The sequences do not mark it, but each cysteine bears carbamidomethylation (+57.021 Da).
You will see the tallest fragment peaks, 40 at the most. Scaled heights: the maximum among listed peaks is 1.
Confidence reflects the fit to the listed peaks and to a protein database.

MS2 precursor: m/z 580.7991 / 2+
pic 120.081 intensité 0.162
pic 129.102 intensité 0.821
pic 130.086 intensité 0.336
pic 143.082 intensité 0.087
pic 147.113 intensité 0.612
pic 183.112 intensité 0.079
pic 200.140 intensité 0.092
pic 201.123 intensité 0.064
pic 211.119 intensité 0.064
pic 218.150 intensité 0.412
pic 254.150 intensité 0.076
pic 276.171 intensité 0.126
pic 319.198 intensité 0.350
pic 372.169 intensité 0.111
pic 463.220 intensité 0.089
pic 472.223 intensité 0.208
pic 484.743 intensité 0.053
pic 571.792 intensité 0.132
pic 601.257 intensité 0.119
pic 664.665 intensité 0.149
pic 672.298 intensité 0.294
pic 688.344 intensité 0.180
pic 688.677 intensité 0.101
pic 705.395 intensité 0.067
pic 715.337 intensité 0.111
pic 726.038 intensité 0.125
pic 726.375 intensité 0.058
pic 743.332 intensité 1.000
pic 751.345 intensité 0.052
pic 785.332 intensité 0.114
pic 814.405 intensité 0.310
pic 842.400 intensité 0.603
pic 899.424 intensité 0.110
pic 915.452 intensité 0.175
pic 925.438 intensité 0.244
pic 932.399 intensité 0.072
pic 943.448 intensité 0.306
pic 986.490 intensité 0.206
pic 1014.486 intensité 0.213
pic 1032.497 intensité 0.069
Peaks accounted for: [(147.113, "y1"), (218.150, "y2"), (319.198, "y3"), (601.257, "b5"), (672.298, "b6"), (743.332, "b7"), (372.169, "b7++"), (842.400, "b8"), (943.448, "b9"), (1014.486, "b10"), (129.102, "y1-H2O"), (130.086, "y1-NH3"), (200.140, "y2-H2O"), (201.123, "y2-NH3"), (211.119, "b2-NH3"), (925.438, "b9-H2O"), (463.220, "b9-H2O++"), (715.337, "a7"), (814.405, "a8"), (915.452, "a9"), (986.490, "a10"), (571.792, "prec-H2O++"), (143.082, "int(AA)")]
Assignment: AREDEAAVTAK
Estimated confidence: 99%
Alternative assignments: -
Elemental formula: C47H81N15O19
Theoretical neutral mass: 1159.5833 Da
Error: +0.3 ppm
Backbone bonds with an ion: 6 of 10
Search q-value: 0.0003
Protein: Ribosomal protein L19 (LOC113496638, A0A7E5VTX2)
Residues: 189-199
Organism: Trichoplusia ni
Cleavage: one end was not made by the enzyme
Residues whose order the peaks leave open: A1-E5

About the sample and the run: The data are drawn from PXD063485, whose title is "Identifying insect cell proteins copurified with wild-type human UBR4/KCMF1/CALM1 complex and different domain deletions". Source species: Trichoplusia ni. Sample details: strain: High Five cells; material: purified recombinant human UBR4/KCMF1/CALM1 complex with copurified insect proteins; extract: HisTrap affinity and size-exclusion purification. The protease used was trypsin. These are HCD spectra acquired on Orbitrap Exploris 480.